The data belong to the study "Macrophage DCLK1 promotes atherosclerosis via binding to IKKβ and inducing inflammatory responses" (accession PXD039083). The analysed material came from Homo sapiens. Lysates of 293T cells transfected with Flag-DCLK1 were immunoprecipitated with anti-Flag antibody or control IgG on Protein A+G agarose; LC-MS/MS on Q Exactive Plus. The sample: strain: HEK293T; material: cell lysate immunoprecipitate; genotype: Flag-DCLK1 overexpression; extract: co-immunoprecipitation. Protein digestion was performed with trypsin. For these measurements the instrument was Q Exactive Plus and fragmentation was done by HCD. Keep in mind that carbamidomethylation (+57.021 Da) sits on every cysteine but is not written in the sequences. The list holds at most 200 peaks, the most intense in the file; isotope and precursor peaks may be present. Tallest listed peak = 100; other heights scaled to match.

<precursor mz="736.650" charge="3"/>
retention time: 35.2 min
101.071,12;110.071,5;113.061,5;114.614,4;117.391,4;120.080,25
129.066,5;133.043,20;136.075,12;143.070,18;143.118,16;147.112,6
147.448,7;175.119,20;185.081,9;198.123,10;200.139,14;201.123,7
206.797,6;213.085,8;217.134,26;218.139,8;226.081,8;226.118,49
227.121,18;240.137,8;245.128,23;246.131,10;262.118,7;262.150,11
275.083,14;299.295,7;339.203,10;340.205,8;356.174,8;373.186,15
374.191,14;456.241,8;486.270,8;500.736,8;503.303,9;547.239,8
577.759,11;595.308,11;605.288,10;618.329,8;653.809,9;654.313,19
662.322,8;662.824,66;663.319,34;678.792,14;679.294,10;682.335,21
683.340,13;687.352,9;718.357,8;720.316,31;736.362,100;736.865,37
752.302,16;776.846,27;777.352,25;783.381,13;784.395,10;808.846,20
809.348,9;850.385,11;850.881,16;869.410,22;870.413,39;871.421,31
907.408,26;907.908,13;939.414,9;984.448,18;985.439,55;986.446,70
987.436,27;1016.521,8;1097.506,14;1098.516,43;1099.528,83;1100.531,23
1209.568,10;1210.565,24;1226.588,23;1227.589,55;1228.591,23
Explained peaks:
y1 +R: 175.12
y4 +RTA: 503.30
y5 +D: 618.33
y9++: 577.76
y11++ +SD: 678.79
y12++ +M(ox): 752.30
y13++ +L: 808.85
b8: 939.41
y4-NH3: 486.27
y13-CH4SO++: 776.85
a2: 143.12
immonium F: 120.08
immonium C(cam): 133.04
immonium Y: 136.08
y11++ M+1: 679.29
y13-CH4SO++ M+1: 777.35
y13++ M+1: 809.35
Likeliest peptide: GLCNFLM(ox)SDEEYDDRTAR, probability 90%
Chemical formula: C90H138N26O35S2 | Calculated mass: 2206.9259 Da | Share of listed intensity explained: 15% | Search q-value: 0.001 | Source protein: General transcription factor 3C polypeptide 4 (GTF3C4, Q9UKN8) | Organism: Homo sapiens | Neutral mass: 2206.928 Da | Order not fixed by the main ion series: G1-F5, E10-D13, R15-A17